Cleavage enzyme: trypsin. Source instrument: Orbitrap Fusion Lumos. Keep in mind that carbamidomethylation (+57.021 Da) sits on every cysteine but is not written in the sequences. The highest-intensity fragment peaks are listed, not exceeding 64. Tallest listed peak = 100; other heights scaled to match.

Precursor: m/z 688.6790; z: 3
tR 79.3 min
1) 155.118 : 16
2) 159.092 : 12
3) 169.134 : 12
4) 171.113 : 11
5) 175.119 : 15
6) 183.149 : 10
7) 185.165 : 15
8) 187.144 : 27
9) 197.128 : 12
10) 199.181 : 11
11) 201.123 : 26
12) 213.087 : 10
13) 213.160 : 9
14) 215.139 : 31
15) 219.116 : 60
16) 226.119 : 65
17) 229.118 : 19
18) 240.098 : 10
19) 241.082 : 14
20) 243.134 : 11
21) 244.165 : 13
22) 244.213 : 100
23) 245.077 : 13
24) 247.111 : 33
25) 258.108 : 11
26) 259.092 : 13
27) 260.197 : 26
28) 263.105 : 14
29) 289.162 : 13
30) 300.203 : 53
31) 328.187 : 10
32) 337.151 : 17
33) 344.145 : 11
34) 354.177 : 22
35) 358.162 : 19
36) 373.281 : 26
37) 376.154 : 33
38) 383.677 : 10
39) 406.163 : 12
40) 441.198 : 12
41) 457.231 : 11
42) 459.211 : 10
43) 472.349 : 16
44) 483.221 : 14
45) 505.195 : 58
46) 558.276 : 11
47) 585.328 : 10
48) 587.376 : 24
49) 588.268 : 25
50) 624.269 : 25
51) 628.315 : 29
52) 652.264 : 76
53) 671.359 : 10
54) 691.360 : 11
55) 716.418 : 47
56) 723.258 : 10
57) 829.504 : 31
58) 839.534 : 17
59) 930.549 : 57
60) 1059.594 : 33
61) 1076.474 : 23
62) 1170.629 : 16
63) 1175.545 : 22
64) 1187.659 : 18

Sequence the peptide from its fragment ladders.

The neutral mass calculated from the precursor m/z 688.6790 and charge 3+ is 2063.015 Da.

y ladder as read from the C-terminus, with water plus a proton (19.018) as the base:
y2 260.197: +241.179 = maybe K + L/I; order not shown
y3 373.281: +113.084 = L/I
y4 472.349: +99.068 = V
y5 587.376: +115.027 = D
y6 716.418: +129.042 = E
y7 829.504: +113.086 = L/I
y8 930.549: +101.045 = T
y9 1059.594: +129.045 = E
y10 1187.659: +128.065 = Q
Beyond the last y ion, up to the whole peptide (MH+): 876.36 = an unresolved gap

With a proton (1.007) as the starting point, the b ladder from the N-terminus reads:
b2 247.111: +246.104 = maybe M(+15.99) + V; order not shown
b3 376.154: +129.043 = E
b4 505.195: +129.041 = E
b5 652.264: +147.069 = F

Given the precursor mass, the b ion at 652.264 and the y ion at 1187.659 break bonds that are 225.11 apart: maybe P + Q; order not shown

What the steps support is [246.104]EEF[225.11]QETLEDVL[241.179]; they leave the rest open. Leu and Ile weigh the same, so both are written L.

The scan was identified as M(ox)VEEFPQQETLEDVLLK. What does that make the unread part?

M(ox)V accounts for the 246.104 gap (calc. 246.104).
PQ accounts for the 225.11 gap (calc. 225.111).
LK accounts for the 241.179 gap (calc. 241.179).
Its calculated mass is 2063.013 Da, and the precursor gives 2063.015.

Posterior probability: 99%
What each peak is: 652.264 is b5; 226.119 is int. PQ; 219.116 is a2; 505.195 is b4; 930.549 is y8; 716.418 is y6; 247.111 is b2; 1059.594 is y9; 376.154 is b3; 829.504 is y7; 215.139 is int. TL; 187.144 is y3^2+; 260.197 is y2; 201.123 is int. VE-CO; 373.281 is y3; 588.268 is b5-CH4SO; 624.269 is a5; 587.376 is y5; 354.177 is int. PQQ; 229.118 is int. VE; 358.162 is int. VEE; 1187.659 is y10; 1170.629 is y10-NH3; 472.349 is y4; 185.165 is int. VL-CO; 483.221 is int. PQQE; 241.082 is int. EE-H2O; 259.092 is int. EE; 245.077 is int. ED; 197.128 is int. TL-H2O; 406.163 is int. EEF; 441.198 is b4-CH4SO; 457.231 is int. LEDV; 243.134 is int. LE; 344.145 is int. EDV; 258.108 is int. QE; 585.328 is y10-H2O^2+; 240.098 is int. QE-H2O; 459.211 is int. TLED; 328.187 is int. DVL; 213.160 is int. VL